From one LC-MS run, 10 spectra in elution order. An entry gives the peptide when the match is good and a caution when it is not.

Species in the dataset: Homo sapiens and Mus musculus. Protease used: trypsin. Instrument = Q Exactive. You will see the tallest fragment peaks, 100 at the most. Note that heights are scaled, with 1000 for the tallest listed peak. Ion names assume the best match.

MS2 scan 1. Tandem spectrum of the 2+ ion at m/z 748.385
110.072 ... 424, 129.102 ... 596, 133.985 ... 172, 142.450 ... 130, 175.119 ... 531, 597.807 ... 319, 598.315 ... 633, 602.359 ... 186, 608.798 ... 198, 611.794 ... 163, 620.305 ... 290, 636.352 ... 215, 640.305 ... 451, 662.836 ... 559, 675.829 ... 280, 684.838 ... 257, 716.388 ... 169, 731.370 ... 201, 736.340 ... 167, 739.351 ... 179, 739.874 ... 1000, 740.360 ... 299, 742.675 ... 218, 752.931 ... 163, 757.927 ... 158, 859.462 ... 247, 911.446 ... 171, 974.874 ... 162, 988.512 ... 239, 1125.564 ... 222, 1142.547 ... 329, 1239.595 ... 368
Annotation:
- y1 +R, 175.119
- y5, 602.359
- y7 +QE, 859.462
- y8 +E, 988.512
- y9 +H, 1125.564
- y10 +N, 1239.595
- y10++, 620.305
- y10-NH3++, 611.794
- y11-NH3++, 675.829
- prec-NH3++, 739.874
- imm H, 110.072
Sequence: KQNHEQEVNTLR - firm, 99%
PTMs: none | Theoretical neutral mass: 1494.7539 Da | Share of listed intensity explained: 41% | Observed mass: 1494.755 Da

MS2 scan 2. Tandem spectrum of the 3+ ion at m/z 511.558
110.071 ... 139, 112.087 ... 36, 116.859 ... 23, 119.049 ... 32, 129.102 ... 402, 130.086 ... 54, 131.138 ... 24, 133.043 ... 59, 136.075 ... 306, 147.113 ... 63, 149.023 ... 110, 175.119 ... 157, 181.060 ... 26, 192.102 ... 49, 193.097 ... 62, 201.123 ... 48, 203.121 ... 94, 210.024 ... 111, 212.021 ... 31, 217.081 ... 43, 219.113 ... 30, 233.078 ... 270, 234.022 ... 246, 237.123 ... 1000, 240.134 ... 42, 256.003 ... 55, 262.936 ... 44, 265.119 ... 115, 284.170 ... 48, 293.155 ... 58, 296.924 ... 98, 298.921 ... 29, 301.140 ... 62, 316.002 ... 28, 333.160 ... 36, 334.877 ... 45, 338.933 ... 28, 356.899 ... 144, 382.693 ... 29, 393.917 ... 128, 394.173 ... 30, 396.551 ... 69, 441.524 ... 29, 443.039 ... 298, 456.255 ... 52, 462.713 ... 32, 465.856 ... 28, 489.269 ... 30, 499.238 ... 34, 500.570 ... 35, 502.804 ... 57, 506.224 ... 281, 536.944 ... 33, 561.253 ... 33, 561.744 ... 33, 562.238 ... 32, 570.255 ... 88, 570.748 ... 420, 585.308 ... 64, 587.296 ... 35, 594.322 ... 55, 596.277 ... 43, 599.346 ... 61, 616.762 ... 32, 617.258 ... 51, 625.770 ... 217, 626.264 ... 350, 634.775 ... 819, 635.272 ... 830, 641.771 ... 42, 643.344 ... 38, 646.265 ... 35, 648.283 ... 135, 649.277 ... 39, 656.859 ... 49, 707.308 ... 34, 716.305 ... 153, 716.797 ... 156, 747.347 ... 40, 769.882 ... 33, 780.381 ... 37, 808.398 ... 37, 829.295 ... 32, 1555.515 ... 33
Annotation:
- y1 +R, 175.119
- y5++, 333.160
- y6++ +V, 382.693
- y7++ +C[+57.0215], 462.713
- y8++ +S, 506.224
- y9++ +Q[+0.9840], 570.748
- y10++ +Q, 634.775
- y11++ +Y, 716.305
- b2 +TY, 265.119
- y4-NH3, 561.253
- y5-NH3, 648.283
- y6-NH3, 747.347
- y9-H2O++, 561.744
- y9-NH3++, 562.238
- y10-H2O++, 625.770
- y10-NH3++, 626.264
- y11-H2O++, 707.308
- a2, 237.123
- int Q[+0.9840]S, 217.081
- imm R-NH3, 112.087
- imm C(cam), 133.043
- imm Y, 136.075
- y10++ M+1, 635.272
Sequence: TYQQ[+0.9840]SC[+57.0215]VSSC[+57.0215]RR - fair, 75% or TYQ[+0.9840]QSC[+57.0215]VSSC[+57.0215]RR - speculative, 25%
Too few site-determining ions to place the modification firmly.
Source protein: Keratin-associated protein 11-1 (KRTAP11-1, Q8IUC1) | Location: 150-161 | Protein's organism: Homo sapiens | Observed mass: 1531.652 Da

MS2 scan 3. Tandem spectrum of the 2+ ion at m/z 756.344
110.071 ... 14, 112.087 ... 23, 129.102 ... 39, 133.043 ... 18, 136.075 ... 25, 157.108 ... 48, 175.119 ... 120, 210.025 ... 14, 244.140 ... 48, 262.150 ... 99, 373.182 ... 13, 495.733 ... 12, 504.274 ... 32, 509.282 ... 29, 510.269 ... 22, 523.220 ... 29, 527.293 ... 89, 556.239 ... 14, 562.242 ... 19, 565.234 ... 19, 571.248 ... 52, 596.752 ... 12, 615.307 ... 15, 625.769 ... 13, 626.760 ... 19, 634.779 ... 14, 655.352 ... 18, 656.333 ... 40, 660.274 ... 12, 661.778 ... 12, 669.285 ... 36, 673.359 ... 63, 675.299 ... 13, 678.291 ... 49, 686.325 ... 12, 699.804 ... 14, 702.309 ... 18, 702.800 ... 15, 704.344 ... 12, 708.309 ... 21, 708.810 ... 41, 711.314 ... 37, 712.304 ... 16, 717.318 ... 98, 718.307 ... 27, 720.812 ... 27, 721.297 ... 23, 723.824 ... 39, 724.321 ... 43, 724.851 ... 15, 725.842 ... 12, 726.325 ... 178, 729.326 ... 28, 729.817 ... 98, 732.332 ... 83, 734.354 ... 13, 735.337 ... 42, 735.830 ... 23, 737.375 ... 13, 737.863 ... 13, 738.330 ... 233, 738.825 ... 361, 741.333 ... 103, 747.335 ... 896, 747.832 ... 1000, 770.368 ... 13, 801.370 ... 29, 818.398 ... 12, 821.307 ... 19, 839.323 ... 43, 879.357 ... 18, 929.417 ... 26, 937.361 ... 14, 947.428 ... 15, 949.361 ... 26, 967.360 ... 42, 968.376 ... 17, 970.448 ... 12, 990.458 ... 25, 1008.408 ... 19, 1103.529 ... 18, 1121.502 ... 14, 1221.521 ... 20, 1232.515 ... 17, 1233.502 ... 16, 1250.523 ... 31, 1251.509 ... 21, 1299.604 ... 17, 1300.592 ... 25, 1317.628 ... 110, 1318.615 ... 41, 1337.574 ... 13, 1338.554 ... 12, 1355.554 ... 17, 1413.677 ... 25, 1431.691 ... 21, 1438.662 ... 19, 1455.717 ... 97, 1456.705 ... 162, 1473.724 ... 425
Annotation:
- y1 +R, 175.119
- y2 +S, 262.150
- y4 +LE, 504.274
- y6 +AE, 704.344
- y7 +N, 818.398
- y8 +E, 947.428
- y9 +R, 1103.529
- b4, 565.234
- b7 +ENA, 879.357
- b8 +E, 1008.408
- b9 +L, 1121.502
- b10 +E, 1250.523
- b10++, 625.769
- b11 +S, 1337.574
- b11++, 669.285
- y1-H2O, 157.108
- y2-H2O, 244.140
- y3-H2O, 373.182
- y5-H2O, 615.307
- y7-NH3, 801.370
- y8-H2O, 929.417
- y10-H2O++, 626.760
- b10-H2O, 1232.515
- b10-NH3, 1233.502
- b11-H2O++, 660.274
- prec-H2O++, 747.335
- prec-NH3++, 747.832
- imm R-NH3, 112.087
Sequence: QLERENAELESR plus a calcium ion in place of two protons (+37.947 Da), site not determined - fair, 75%
Observed mass: 1510.673 Da

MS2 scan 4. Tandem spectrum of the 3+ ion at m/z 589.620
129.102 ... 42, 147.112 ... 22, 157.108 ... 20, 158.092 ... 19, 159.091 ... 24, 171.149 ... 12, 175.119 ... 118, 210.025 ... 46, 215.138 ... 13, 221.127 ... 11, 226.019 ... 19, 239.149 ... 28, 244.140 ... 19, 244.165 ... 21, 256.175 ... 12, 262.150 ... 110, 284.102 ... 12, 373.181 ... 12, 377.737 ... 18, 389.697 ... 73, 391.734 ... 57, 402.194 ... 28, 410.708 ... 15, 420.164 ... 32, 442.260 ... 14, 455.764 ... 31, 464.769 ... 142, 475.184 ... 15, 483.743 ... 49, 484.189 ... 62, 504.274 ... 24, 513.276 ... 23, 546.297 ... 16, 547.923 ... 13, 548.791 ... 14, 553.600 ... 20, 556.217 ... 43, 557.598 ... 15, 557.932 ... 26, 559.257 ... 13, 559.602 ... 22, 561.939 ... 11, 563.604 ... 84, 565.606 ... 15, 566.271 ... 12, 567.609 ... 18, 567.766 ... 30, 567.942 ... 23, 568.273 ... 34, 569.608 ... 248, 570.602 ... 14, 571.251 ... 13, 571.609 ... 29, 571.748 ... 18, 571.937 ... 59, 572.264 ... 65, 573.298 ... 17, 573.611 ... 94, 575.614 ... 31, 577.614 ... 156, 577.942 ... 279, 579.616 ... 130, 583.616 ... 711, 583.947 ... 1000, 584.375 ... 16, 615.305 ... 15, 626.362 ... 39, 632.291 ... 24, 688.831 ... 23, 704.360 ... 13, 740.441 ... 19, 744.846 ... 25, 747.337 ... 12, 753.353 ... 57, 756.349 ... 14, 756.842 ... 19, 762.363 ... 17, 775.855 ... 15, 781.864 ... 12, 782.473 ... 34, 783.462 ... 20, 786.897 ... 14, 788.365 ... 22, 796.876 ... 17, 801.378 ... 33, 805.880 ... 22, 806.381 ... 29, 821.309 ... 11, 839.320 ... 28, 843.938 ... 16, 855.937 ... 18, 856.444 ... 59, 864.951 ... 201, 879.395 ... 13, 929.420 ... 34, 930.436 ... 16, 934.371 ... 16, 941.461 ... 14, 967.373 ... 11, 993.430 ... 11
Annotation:
- y1 +R, 175.119
- y2 +S, 262.150
- y4 +LE, 504.274
- y6 +AE, 704.360
- y9++ +RE[+37.9469]N, 571.251
- y12++ +QLE, 756.349
- b2 +VR, 256.175
- b5 +QLE, 626.362
- b6 +R, 782.473
- b6++, 391.734
- b9++ +E[+37.9469]NA, 567.766
- b10++ +E, 632.291
- b11++ +L, 688.831
- b12++ +E, 753.353
- b13++ +S, 796.876
- y1-H2O, 157.108
- y1-NH3, 158.092
- y2-H2O, 244.140
- y3-H2O, 373.181
- y5-H2O, 615.305
- y7-NH3, 801.378
- y8-H2O, 967.373
- y8-H2O++, 484.189
- y12-H2O++, 747.337
- b2-NH3, 239.149
- b9-NH3++, 559.257
- b12-NH3++, 744.846
- b13-NH3++, 788.365
- prec-H2O+++, 583.616
- prec-NH3+++, 583.947
- b9++ M+1, 568.273
- y9++ M+1, 571.748
Sequence: VRQLERENAELESR plus a calcium ion in place of two protons (+37.947 Da), site not determined - good, 90%
Source protein: Keratin, type I cuticular Ha6 (KRT36, O76013) | Location: 111-124 | Protein's organism: Homo sapiens | Observed mass: 1765.838 Da

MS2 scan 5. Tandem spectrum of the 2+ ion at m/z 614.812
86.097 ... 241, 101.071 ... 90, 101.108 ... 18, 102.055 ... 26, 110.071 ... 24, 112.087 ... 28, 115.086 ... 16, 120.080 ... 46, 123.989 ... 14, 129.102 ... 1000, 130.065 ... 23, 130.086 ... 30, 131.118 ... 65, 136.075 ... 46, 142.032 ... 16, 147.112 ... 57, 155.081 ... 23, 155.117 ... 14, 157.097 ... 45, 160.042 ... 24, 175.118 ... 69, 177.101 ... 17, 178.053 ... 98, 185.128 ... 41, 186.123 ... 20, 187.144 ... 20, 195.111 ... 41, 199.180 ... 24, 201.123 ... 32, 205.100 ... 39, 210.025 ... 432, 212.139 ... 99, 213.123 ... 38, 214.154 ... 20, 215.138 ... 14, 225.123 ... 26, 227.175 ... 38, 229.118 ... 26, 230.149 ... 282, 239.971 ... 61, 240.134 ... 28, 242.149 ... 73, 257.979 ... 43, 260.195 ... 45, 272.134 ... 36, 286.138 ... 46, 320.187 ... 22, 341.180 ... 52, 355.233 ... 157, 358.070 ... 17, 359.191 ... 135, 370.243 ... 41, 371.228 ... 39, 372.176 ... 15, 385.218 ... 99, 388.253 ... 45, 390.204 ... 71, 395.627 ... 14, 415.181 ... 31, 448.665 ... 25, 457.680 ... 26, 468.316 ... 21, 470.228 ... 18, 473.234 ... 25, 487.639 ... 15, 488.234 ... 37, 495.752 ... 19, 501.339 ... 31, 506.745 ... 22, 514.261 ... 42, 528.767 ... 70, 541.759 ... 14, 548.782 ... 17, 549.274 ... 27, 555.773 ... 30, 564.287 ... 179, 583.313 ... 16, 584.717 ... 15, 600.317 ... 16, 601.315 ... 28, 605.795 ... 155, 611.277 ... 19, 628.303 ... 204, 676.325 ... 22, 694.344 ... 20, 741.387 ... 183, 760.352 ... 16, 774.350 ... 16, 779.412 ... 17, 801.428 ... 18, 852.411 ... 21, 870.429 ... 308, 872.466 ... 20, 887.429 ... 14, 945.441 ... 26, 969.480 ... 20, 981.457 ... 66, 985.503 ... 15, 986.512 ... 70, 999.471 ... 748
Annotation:
- y1 +R, 175.118
- y2 +N[-17.0265], 272.134
- y3 +L, 385.218
- y4 +E, 514.261
- y5 +N, 628.303
- y6 +I, 741.387
- y7 +E, 870.429
- y8 +E, 999.471
- y9++ +K, 564.287
- b2 +TK, 230.149
- b3 +E, 359.191
- b4 +E, 488.234
- b5 +I, 601.315
- y5-NH3, 611.277
- y7-H2O, 852.411
- y8-H2O, 981.457
- y9-NH3++, 555.773
- b2-H2O, 212.139
- b2-NH3, 213.123
- b3-H2O, 341.180
- b4-H2O, 470.228
- b5-H2O, 583.313
- int EEI, 372.176
- imm L/I, 86.097
- imm K, 101.108
- imm E, 102.055
- imm R-NH3, 112.087
Sequence: TKEEINELN[-17.0265]R - fair, 70%
Observed mass: 1227.609 Da

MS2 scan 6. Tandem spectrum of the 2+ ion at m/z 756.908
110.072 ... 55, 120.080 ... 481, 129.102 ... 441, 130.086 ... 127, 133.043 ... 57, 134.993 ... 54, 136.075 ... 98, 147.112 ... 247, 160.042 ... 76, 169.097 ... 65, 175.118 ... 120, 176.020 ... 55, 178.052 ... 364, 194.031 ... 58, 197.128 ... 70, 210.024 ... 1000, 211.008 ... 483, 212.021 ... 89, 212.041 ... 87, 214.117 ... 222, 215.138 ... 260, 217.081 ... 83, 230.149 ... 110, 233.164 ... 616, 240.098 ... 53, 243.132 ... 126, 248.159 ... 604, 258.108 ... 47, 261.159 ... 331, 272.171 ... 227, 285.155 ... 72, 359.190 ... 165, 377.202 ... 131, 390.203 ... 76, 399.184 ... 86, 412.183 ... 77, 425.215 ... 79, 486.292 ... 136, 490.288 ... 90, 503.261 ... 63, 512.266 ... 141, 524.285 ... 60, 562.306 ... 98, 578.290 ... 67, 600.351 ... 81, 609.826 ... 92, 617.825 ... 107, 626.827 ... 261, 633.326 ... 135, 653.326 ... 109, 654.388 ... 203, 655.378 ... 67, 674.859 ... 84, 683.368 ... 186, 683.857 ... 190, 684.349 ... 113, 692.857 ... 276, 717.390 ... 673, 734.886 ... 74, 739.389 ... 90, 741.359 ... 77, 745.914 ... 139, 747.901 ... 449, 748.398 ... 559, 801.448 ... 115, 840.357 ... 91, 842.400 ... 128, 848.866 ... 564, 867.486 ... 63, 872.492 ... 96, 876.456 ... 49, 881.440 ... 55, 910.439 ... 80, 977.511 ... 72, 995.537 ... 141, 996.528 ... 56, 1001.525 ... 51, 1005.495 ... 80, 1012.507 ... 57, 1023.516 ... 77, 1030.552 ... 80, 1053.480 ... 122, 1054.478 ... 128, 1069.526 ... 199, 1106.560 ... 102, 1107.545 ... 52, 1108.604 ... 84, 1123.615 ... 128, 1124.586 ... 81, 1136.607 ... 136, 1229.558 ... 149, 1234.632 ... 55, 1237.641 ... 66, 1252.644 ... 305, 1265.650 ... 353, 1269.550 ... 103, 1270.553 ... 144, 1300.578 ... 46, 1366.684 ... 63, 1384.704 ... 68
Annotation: nothing assigned
Sequence: no peptide assigned
Observed mass: 1511.801 Da

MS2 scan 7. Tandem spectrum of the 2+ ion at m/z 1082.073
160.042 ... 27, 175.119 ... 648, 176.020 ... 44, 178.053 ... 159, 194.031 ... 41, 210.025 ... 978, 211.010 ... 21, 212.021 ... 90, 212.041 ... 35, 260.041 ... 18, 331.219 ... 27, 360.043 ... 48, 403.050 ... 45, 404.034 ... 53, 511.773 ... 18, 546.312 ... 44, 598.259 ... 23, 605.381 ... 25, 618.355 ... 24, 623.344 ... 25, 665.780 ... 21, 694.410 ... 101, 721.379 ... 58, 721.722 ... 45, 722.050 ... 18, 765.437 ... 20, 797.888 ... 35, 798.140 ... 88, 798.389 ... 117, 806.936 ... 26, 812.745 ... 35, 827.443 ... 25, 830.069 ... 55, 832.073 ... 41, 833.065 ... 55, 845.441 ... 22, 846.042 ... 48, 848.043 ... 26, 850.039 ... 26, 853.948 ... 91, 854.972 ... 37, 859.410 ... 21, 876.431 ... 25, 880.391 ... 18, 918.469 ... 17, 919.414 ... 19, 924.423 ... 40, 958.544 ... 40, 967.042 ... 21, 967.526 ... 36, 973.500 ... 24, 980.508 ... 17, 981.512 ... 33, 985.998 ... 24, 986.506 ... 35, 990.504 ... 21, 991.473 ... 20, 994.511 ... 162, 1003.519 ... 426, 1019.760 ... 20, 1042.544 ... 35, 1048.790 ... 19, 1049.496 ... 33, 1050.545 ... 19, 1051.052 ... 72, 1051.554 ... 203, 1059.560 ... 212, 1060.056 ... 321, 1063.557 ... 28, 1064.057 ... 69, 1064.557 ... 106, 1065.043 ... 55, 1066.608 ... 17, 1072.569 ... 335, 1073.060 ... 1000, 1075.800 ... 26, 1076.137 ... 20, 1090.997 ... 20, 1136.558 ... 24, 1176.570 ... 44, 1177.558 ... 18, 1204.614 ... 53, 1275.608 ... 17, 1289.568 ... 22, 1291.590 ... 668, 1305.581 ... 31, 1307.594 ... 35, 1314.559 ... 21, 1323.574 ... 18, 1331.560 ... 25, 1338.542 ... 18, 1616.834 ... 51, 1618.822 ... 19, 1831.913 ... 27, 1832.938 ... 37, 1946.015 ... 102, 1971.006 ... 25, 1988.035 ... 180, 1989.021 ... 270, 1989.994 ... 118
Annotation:
- y1 +R, 175.119
- y2 +R, 331.219
- y4 +TN, 546.312
- y8, 958.544
- y14++, 853.948
- y15++ +E, 918.469
- b14, 1616.834
- b16 +TN, 1831.913
- b17 +R, 1988.035
- b17++, 994.511
- y14-NH3++, 845.441
- b17-NH3, 1971.006
- b17-NH3++, 985.998
- prec-H2O++, 1072.569
- prec-NH3++, 1073.060
- b17-NH3++ M+1, 986.506
Sequence: VLNETRAQYEALVETNRR picked at isotope +1 - tentative, 60%
Observed mass: 2162.131 Da (M+1 peak)

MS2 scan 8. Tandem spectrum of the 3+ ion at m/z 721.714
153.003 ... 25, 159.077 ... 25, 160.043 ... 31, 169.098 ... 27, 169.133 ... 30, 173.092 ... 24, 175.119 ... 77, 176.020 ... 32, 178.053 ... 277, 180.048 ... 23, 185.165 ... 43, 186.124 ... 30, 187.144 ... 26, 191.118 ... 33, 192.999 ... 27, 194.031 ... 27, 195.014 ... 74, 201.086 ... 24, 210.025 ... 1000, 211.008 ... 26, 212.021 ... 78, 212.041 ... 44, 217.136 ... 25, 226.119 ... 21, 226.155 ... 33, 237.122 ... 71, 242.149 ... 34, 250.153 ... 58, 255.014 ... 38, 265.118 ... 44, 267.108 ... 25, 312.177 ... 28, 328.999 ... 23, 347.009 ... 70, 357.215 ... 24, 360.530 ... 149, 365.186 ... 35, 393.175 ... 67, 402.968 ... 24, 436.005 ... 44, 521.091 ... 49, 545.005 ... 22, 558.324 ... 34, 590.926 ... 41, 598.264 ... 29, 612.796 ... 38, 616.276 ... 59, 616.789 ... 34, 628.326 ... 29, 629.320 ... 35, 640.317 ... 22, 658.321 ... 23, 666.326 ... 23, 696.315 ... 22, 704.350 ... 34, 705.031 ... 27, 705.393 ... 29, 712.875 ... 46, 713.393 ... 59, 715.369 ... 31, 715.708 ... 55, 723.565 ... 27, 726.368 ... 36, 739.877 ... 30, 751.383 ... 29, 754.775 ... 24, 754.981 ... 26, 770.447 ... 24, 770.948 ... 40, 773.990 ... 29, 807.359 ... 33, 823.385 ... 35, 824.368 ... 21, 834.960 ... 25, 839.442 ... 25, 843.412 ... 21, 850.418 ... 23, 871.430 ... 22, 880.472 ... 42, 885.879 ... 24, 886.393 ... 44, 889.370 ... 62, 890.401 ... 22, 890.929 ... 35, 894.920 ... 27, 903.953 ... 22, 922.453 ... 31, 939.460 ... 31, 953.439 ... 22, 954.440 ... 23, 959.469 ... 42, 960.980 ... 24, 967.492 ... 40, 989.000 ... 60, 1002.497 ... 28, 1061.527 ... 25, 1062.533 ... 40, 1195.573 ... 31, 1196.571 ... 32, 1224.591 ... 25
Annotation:
- y3 +SMK, 365.186
- y7, 823.385
- y8 +V, 922.453
- y10 +SW, 1195.573
- b2 +GK, 186.124
- b6, 628.326
- b2-NH3, 169.098
- b3-NH3, 226.119
- prec-NH3+++, 715.369
- prec-NH3+++ M+1, 715.708
- y10 M+1, 1196.571
Sequence: GKGC[+57.0215]PKPIKSWVQC[+57.0215]GISMK picked at isotope +2 - tentative, 45%
Observed mass: 2162.120 Da (M+2 peak)

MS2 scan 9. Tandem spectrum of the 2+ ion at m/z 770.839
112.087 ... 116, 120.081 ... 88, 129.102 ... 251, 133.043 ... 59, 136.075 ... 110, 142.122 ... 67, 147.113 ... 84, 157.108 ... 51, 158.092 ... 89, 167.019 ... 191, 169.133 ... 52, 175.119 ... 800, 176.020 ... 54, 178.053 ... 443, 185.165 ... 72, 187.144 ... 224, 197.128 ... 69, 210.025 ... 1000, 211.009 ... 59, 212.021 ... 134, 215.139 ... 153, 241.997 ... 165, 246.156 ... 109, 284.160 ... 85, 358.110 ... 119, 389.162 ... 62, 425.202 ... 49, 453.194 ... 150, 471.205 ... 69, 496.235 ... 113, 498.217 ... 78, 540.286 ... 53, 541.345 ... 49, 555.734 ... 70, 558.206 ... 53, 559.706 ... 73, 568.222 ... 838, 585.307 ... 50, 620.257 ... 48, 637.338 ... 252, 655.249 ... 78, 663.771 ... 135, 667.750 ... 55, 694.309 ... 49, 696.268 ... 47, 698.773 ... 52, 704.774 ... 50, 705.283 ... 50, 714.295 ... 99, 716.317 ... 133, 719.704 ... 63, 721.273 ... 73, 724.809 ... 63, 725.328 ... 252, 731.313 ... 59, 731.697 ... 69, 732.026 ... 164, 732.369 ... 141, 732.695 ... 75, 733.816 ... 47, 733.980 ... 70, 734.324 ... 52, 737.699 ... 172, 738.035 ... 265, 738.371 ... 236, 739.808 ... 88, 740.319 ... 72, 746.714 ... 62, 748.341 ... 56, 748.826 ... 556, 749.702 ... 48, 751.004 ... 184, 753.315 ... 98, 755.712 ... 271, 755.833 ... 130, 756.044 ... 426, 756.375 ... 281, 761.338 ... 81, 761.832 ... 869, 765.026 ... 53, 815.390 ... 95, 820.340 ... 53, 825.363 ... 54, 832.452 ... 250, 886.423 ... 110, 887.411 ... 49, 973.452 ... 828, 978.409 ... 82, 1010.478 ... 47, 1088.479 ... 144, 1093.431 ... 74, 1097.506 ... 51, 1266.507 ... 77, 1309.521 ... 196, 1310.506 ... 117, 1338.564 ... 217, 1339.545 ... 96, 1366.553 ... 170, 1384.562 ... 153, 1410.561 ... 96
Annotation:
- y1 +R, 175.119
- y2 +A, 246.156
- y5 +YFC[+57.0215], 716.317
- y6 +V, 815.390
- y7 +A, 886.423
- y8 +S, 973.452
- y9 +D, 1088.479
- y10++ +E[+21.9819], 620.257
- y11++ +S, 663.771
- y12++ +T, 714.295
- b2 +LT, 215.139
- b4 +SE[+21.9819], 453.194
- b5 +D, 568.222
- b6 +S, 655.249
- b8 +AV, 825.363
- b12, 1366.553
- y1-H2O, 157.108
- y1-NH3, 158.092
- y3-NH3, 389.162
- y11-NH3, 1309.521
- y12-NH3, 1410.561
- y12-H2O++, 705.283
- b2-H2O, 197.128
- b3-H2O, 284.160
- a2, 187.144
- a4, 425.202
- a12, 1338.564
- prec-H2O++, 761.832
- imm R-NH3, 112.087
- imm F, 120.081
- imm C(cam), 133.043
- imm Y, 136.075
Sequence: LTSEDSAVYFC[+57.0215]AR plus a sodium ion in place of a proton (+21.982 Da), site not determined - good, 90%
Observed mass: 1539.663 Da

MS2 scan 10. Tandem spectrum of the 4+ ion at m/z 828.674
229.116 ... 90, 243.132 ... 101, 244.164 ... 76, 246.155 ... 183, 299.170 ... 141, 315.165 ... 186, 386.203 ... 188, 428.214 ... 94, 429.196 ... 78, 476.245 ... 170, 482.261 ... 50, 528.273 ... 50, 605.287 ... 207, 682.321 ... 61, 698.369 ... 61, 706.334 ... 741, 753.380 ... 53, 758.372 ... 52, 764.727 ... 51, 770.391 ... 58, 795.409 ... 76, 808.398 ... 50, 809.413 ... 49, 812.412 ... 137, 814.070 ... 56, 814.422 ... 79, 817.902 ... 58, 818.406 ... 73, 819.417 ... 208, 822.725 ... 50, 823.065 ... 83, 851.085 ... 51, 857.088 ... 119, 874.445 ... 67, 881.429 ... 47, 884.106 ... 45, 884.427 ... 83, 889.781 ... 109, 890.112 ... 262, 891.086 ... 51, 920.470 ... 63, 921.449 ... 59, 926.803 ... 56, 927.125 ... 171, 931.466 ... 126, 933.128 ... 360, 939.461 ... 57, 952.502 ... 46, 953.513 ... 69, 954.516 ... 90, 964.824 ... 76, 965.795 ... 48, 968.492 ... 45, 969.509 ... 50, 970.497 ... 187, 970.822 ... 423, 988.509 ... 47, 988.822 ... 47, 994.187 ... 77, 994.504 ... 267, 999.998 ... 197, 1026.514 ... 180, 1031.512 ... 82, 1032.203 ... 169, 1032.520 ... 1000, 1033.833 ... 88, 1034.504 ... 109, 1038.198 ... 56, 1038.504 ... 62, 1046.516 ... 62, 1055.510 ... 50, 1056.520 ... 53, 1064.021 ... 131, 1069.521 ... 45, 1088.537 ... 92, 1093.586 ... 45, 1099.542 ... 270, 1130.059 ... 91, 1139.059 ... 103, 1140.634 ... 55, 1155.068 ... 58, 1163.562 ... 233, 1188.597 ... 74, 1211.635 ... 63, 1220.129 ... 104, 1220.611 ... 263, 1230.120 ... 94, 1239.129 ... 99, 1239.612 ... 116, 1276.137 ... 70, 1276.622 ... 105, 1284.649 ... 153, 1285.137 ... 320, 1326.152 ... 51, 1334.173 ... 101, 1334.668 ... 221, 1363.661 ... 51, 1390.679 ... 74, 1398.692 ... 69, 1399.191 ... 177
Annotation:
- y2 +AR, 246.155
- y4 +SE[+14.0157], 476.245
- y5 +E, 605.287
- y6 +T, 706.334
- y7 +L, 819.417
- y8 +T, 920.470
- y9 +N, 1034.504
- y10 +E, 1163.562
- y11 +L, 1276.622
- y12 +S, 1363.661
- y14++ +RD, 817.902
- y15++ +L, 874.445
- b3 +TVN, 315.165
- b28+++, 1046.516
- y14++ M+1, 818.406
Sequence: TVNTLEIELQAQHSLRDSLENTLTESE[+14.0157]AR - good, 85%
PTMs: methylation on E27 | Theoretical neutral mass: 3310.6641 Da | Share of listed intensity explained: 21% | Source protein: Keratin, type I cuticular Ha2 (KRT32, Q14532) | Location: 318-346 | Protein's organism: Homo sapiens | Observed mass: 3310.667 Da